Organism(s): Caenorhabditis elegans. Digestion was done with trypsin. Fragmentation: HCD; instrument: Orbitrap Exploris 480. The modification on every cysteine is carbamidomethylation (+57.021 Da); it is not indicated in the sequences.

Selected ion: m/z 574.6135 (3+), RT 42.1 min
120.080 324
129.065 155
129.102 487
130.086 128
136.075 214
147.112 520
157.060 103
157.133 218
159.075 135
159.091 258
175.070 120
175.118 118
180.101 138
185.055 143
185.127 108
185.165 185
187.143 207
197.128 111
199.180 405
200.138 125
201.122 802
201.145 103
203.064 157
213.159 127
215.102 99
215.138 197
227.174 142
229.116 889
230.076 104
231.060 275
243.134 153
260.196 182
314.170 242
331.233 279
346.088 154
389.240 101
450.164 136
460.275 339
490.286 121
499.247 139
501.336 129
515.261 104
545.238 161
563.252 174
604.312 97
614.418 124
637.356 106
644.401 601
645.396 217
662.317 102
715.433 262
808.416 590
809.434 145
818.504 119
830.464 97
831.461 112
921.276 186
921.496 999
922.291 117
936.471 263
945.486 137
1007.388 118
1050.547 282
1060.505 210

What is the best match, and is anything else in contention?
GASSM(+15.99)IVDDDAAIEALK
Conf.: near certain

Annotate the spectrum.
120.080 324 n/a
129.065 155 b2
129.102 487 y1-H2O
130.086 128 y1-NH3
136.075 214 n/a
147.112 520 y1
157.060 103 n/a
157.133 218 n/a
159.075 135 n/a
159.091 258 n/a
175.070 120 n/a
175.118 118 n/a
180.101 138 n/a
185.055 143 n/a
185.127 108 n/a
185.165 185 n/a
187.143 207 n/a
197.128 111 n/a
199.180 405 n/a
200.138 125 n/a
201.122 802 n/a
201.145 103 n/a
203.064 157 n/a
213.159 127 n/a
215.102 99 n/a
215.138 197 n/a
227.174 142 n/a
229.116 889 n/a
230.076 104 n/a
231.060 275 n/a
243.134 153 n/a
260.196 182 y2
314.170 242 internal-AIE
331.233 279 y3
346.088 154 internal-DDD
389.240 101 n/a
450.164 136 b5
460.275 339 y4
490.286 121 n/a
499.247 139 b6-CH4SO
501.336 129 n/a
515.261 104 n/a
545.238 161 b6-H2O
563.252 174 b6
604.312 97 n/a
614.418 124 n/a
637.356 106 n/a
644.401 601 y6
645.396 217 n/a
662.317 102 b7
715.433 262 y7
808.416 590 n/a
809.434 145 n/a
818.504 119 n/a
830.464 97 y8
831.461 112 n/a
921.276 186 n/a
921.496 999 n/a
922.291 117 n/a
936.471 263 n/a
945.486 137 y9
1007.388 118 b10
1050.547 282 n/a
1060.505 210 y10